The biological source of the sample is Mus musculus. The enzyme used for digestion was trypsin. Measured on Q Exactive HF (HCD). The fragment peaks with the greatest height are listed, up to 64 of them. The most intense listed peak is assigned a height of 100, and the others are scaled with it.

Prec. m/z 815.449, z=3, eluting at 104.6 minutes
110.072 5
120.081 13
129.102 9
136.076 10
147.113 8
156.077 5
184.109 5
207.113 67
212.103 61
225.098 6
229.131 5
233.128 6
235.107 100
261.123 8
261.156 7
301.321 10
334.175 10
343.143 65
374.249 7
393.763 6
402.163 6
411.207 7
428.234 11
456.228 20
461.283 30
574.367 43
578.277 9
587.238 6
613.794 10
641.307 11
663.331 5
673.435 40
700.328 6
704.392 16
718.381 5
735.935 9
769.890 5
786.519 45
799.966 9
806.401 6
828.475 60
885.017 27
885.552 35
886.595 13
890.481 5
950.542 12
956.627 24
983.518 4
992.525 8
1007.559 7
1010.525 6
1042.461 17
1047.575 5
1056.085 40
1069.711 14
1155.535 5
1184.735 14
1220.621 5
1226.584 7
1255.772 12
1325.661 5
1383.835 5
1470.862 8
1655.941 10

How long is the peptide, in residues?
It contains 24 residues.

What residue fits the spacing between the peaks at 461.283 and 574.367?
It works out to 113.084, which fits leucine or isoleucine (L/I) (residue mass 113.084).

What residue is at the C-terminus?
Lysine (K)

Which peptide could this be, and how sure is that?
SFVPNMIGGASQADLAVLVISARK
Chance of being right: 0.99

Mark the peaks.
mz,ion
120.081,immonium F
129.102,y1-H2O
147.113,y1
184.109,internal-PN-CO
207.113,a2
212.103,internal-PN
235.107,b2
334.175,b3
343.143,internal-PNM
374.249,y3
393.763,y7^2
402.163,internal-SQAD
456.228,internal-PNMI
461.283,y4
574.367,y5
673.435,y6
704.392,y21^3
735.935,y14^2
786.519,y7
799.966,y16^2
828.475,y17^2
885.017,y18^2
950.542,y19^2
956.627,y9
1007.559,y20^2
1047.575,y21-NH3^2
1056.085,y21^2
1069.711,y10
1184.735,y11
1255.772,y12
1383.835,y13
1470.862,y14
1655.941,y17